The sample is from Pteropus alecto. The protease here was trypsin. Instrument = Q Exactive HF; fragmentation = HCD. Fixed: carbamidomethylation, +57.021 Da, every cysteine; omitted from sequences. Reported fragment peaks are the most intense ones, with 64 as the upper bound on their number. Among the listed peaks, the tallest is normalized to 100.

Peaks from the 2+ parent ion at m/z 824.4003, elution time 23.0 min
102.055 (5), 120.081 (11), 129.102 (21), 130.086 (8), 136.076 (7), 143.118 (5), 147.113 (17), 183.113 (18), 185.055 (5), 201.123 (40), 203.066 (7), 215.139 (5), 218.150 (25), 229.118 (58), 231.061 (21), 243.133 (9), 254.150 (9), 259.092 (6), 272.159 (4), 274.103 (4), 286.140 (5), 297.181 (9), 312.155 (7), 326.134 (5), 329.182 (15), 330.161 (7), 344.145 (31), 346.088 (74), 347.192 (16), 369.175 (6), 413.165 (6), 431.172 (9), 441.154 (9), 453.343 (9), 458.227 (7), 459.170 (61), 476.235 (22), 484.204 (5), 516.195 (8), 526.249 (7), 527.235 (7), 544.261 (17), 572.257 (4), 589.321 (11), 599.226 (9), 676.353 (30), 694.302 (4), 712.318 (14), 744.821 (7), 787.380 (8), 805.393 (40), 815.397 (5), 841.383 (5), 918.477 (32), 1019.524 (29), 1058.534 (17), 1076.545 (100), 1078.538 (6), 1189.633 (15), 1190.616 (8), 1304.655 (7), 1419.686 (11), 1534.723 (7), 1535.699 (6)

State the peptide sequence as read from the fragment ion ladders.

For the precursor at m/z 824.4003 in charge state 2+, the neutral mass is 1646.786 Da.

From a start of water plus a proton (19.018), the y ions read from the C-terminal end:
y1 147.113: +128.095 = K
y2 218.150: +71.037 = A
y3 347.192: +129.042 = E
y4 476.235: +129.043 = E
y5 589.321: +113.086 = L/I
y6 676.353: +87.032 = S
y7 805.393: +129.040 = E
y8 918.477: +113.084 = L/I
y9 1019.524: +101.047 = T
y10 1076.545: +57.021 = G
y11 1189.633: +113.088 = L/I
y12 1304.655: +115.022 = D
y13 1419.686: +115.031 = D
y14 1534.723: +115.037 = D
Remaining mass between the last y ion and MH+: 113.07 = L/I

Take a proton (1.007) as the start and read the b series from the N-terminus:
b2 229.118: +228.111 = a gap that may be D + L/I, or E + V, or M + P (this step gives no order)
b3 344.145: +115.027 = D
b4 459.170: +115.025 = D
b5 572.257: +113.087 = L/I

The matched peptide is IDDDLGTIESLEEAK, calculated mass 1646.789 Da. The mass differences alone cannot distinguish L from I.

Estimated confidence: high
Identified fragments:
1076.545,y10+
346.088,internal DDD
459.170,b4+
229.118,b2+
201.123,a2+
805.393,y7+
918.477,y8+
344.145,b3+
676.353,y6+
1019.524,y9+
218.150,y2+
476.235,y4+
129.102,y1-H2O+
231.061,internal DD
1058.534,y10-H2O+
147.113,y1+
544.261,a5+
347.192,y3+
329.182,y3-H2O+
1189.633,y11+
712.318,b7-H2O+
589.321,y5+
1419.686,y13+
243.133,internal IE
254.150,internal LGT-H2O
130.086,y1-NH3+
787.380,y7-H2O+
1534.723,y14+
1304.655,y12+
458.227,y4-H2O+
203.066,internal DD-CO
259.092,internal EE
215.139,internal TI
286.140,internal DLG
102.055,immonium E
815.397,p-H2O++
326.134,b3-H2O+
572.257,b5+
272.159,internal LGT